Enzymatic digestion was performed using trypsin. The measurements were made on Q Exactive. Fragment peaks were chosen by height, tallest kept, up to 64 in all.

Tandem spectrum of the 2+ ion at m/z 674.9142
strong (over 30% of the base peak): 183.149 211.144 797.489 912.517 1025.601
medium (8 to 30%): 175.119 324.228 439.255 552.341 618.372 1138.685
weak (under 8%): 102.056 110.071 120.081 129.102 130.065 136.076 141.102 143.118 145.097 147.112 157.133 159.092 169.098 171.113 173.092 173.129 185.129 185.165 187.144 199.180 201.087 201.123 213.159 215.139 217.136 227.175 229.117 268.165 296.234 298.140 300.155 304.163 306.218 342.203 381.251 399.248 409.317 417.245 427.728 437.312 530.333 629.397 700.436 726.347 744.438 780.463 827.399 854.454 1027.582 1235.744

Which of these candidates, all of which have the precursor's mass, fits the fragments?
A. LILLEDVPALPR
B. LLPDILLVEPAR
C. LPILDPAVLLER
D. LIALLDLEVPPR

It's C: LPILDPAVLLER. Looking at matched b and y ions, we get 4 for A, 10 for B, 17 for C and 4 for D.

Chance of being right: 0.99
Interpreted peaks: 175.119 is y1; 304.163 is y2; 417.245 is y3; 530.333 is y4; 629.397 is y5; 700.436 is y6; 797.489 is y7; 399.248 is y7²⁺; 912.517 is y8; 1025.601 is y9; 1138.685 is y10; 1235.744 is y11; 618.372 is y11²⁺; 211.144 is b2; 324.228 is b3; 437.312 is b4; 552.341 is b5; 780.463 is y7-NH3; 306.218 is b3-H2O; 183.149 is a2; 296.234 is a3; 409.317 is a4; 141.102 is internal PA-CO; 143.118 is internal AV-CO; 169.098 is internal PA; 171.113 is internal AV; 185.165 is internal VL-CO; 199.180 is internal IL-CO; 201.123 is internal LD-CO; 213.159 is internal VL; 227.175 is internal IL; 229.117 is internal LD; 268.165 is internal PAV; 342.203 is internal ILD; 381.251 is internal PAVL; 439.255 is internal PILD; 102.056 is imm(E)